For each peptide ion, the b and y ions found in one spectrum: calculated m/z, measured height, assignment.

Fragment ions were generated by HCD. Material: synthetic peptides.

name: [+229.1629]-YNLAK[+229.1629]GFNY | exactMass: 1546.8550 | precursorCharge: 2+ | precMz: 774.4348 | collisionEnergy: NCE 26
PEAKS
296.12: 30 = y2
393.23: 260 = b1
507.28: 200 = b2
524.83: 490 = b5²⁺
553.34: 170 = b6²⁺
620.36: 220 = b3
626.88: 649 = b7²⁺
683.90: 999 = b8²⁺
691.40: 230 = b4
857.47: 240 = y5
928.51: 300 = y6
1041.59: 140 = y7
1048.66: 40 = b5
1155.64: 390 = y8
1252.75: 40 = b7

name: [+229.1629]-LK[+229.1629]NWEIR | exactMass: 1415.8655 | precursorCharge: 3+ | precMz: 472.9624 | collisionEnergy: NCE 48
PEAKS
175.12: 999 = y1
288.20: 769 = y2
343.25: 220 = b1
350.76: 150 = b2²⁺
407.78: 400 = b3²⁺
417.25: 60 = y3
500.82: 80 = b4²⁺
537.82: 10 = y6²⁺
565.34: 30 = b5²⁺
603.32: 60 = y4
717.37: 50 = y5

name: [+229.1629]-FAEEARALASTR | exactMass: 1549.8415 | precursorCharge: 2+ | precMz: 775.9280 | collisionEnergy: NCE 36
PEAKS
175.12: 999 = y1
276.17: 130 = y2
363.20: 60 = y3
377.24: 360 = b1
423.25: 180 = y8²⁺
434.24: 110 = y4
448.28: 190 = b2
467.25: 60 = b6²⁺
487.77: 180 = y9²⁺
547.32: 110 = y5
552.29: 50 = y10²⁺
559.31: 60 = b8²⁺
577.32: 400 = b3
587.81: 110 = y11²⁺
594.83: 60 = b9²⁺
618.36: 230 = y6
638.35: 60 = b10²⁺
706.36: 450 = b4
845.50: 230 = y8
933.50: 140 = b6
974.54: 130 = y9
1117.62: 60 = b8
1174.62: 80 = y11
1188.66: 60 = b9
1376.74: 430 = b11

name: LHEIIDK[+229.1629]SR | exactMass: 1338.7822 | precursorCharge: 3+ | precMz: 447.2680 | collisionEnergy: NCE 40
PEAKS
175.12: 999 = y1
251.15: 440 = b2
262.15: 50 = y2
310.21: 430 = y3²⁺
367.72: 60 = y4²⁺
380.19: 110 = b3
424.26: 190 = y5²⁺
480.81: 470 = y6²⁺
545.33: 599 = y7²⁺
606.36: 150 = b5
721.39: 60 = b6
734.44: 70 = y4